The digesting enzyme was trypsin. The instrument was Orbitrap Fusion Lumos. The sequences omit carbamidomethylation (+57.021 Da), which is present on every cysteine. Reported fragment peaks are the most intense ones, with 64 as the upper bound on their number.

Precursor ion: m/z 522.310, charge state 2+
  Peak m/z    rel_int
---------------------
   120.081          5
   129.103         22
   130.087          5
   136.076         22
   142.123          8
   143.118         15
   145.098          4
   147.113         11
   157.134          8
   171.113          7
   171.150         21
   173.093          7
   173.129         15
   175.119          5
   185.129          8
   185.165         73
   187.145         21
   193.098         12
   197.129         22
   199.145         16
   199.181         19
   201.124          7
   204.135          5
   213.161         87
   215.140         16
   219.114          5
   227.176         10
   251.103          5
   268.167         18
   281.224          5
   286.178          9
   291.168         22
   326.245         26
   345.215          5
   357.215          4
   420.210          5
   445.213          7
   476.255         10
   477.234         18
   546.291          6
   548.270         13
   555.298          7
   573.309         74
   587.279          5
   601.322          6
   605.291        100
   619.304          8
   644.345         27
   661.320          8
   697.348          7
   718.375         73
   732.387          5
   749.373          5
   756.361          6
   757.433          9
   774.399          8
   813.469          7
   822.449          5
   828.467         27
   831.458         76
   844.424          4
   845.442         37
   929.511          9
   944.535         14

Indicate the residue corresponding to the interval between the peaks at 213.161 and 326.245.
Here the gap is 113.084, a match for leucine or isoleucine (L/I) with its residue mass of 113.084.

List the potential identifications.
VLLLGAGESGK, 99%

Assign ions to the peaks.
m/z 605.29: y7
m/z 213.16: b2
m/z 831.46: y9
m/z 185.17: a2
m/z 718.38: y8
m/z 326.25: b3
m/z 129.10: y1-18
m/z 291.17: y3
m/z 199.18: internal LL-28
m/z 477.23: y5
m/z 143.12: internal LG-28
m/z 548.27: y6
m/z 147.11: y1
m/z 227.18: internal LL
m/z 171.11: internal LG
m/z 130.09: y1-17
m/z 587.28: y7-18
m/z 204.14: y2
m/z 420.21: y4

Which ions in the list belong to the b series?
b2 and b3.

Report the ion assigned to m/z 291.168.
The ion at m/z 291.168 is y3, corresponding to the last 3 residues (SGK), charge 1+.

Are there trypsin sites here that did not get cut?
Zero missed sites.